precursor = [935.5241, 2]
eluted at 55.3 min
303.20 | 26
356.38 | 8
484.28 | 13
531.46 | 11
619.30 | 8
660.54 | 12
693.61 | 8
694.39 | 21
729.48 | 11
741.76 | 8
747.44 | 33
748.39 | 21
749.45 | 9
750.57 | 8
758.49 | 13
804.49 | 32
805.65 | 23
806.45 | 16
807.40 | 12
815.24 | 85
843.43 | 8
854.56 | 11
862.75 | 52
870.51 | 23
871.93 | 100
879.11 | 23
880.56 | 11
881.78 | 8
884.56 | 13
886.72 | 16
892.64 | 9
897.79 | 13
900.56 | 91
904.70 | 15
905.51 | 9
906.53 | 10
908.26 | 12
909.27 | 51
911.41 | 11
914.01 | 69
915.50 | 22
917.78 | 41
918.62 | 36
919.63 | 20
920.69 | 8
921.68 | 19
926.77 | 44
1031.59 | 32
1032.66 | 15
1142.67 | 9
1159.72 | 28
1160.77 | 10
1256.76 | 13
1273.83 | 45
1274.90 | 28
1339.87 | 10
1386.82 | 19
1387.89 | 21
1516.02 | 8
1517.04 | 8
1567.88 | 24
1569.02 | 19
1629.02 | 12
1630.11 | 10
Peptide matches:
  IQLELNQVK(cam)SEIDRK (prob. 70%)
Observed mass: 1869.034 Da
Peak annotations:
303.20 | 26 y2
356.38 | 8 ?
484.28 | 13 b4
531.46 | 11 y4
619.30 | 8 ?
660.54 | 12 y5
693.61 | 8 ?
694.39 | 21 b6-NH3
729.48 | 11 y6-H2O
741.76 | 8 ?
747.44 | 33 y6
748.39 | 21 y6 iso1
749.45 | 9 ?
750.57 | 8 ?
758.49 | 13 y12^2
804.49 | 32 ?
805.65 | 23 ?
806.45 | 16 ?
807.40 | 12 ?
815.24 | 85 y13^2
843.43 | 8 ?
854.56 | 11 ?
862.75 | 52 b14^2
870.51 | 23 ?
871.93 | 100 ?
879.11 | 23 y14^2
880.56 | 11 ?
881.78 | 8 ?
884.56 | 13 ?
886.72 | 16 ?
892.64 | 9 ?
897.79 | 13 ?
900.56 | 91 ?
904.70 | 15 ?
905.51 | 9 ?
906.53 | 10 ?
908.26 | 12 ?
909.27 | 51 ?
911.41 | 11 ?
914.01 | 69 ?
915.50 | 22 y7-NH3
917.78 | 41 ?
918.62 | 36 ?
919.63 | 20 ?
920.69 | 8 ?
921.68 | 19 ?
926.77 | 44 precursor-H2O^2
1031.59 | 32 y8
1032.66 | 15 y8 iso1
1142.67 | 9 y9-NH3
1159.72 | 28 y9
1160.77 | 10 y9 iso1
1256.76 | 13 ?
1273.83 | 45 y10
1274.90 | 28 y10 iso1
1339.87 | 10 b11
1386.82 | 19 y11
1387.89 | 21 ?
1516.02 | 8 ?
1517.04 | 8 ?
1567.88 | 24 b13
1569.02 | 19 b13 iso1
1629.02 | 12 y13
1630.11 | 10 y13 iso1

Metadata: organism=Mus musculus. The sample: strain: C57BL/6J; material: soleus muscle; treatment: hindlimb unloading. The digesting enzyme was trypsin. The instrument in this experiment was LTQ Orbitrap Elite. Fragment m/z values are accurate only to about 0.5.